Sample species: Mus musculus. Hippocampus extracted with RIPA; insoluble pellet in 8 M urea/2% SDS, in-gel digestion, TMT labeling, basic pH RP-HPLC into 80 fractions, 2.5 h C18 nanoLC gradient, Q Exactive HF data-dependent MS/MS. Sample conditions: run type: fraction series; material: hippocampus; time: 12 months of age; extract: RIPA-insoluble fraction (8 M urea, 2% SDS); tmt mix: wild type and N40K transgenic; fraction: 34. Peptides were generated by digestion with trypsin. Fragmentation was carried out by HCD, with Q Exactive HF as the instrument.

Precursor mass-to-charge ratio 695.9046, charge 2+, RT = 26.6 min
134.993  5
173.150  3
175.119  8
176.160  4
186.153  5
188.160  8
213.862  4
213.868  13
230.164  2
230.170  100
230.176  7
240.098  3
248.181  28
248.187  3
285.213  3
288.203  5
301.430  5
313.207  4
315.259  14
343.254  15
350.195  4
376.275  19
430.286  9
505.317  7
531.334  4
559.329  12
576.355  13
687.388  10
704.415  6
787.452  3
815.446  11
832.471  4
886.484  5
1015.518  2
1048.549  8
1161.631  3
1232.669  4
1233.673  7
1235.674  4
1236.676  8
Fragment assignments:
m/z 376.275: y1+ +K(tmt)
m/z 505.317: y2+ +E
m/z 576.355: y3+ +A
m/z 704.415: y4+ +Q
m/z 832.471: y5+ +Q
m/z 1048.549: y7+ +SE
m/z 343.254: b1+ +(tmt)-I
m/z 430.286: b2+ +S
m/z 559.329: b3+ +E
m/z 687.388: b4+ +Q
m/z 815.446: b5+ +Q
m/z 886.484: b6+ +A
m/z 1015.518: b7+ +E
m/z 315.259: a1+
m/z 531.334: a3+
m/z 787.452: a5+
m/z 230.170: tag ion
Peptide: (tmt)-ISEQQAEK(tmt)
Probability: 99%
Modifications: a TMT 6/10/11-plex tag on the N-terminus and a TMT 6/10/11-plex tag on K8 | Molecular formula: C54[13C]8H105N13[15N]2O20 | Calculated mass: 1389.7869 Da | Precursor mass error: +5.5 ppm | Backbone bonds with an ion: 7 of 7 | Protein: Mitochondrial adenyl nucleotide antiporter SLC25A25 (Slc25a25, A2ASZ8) | Protein positions: 114-121 | Organism: Mus musculus | Precursor neutral mass: 1389.795 Da | Order not shown by the fragments: none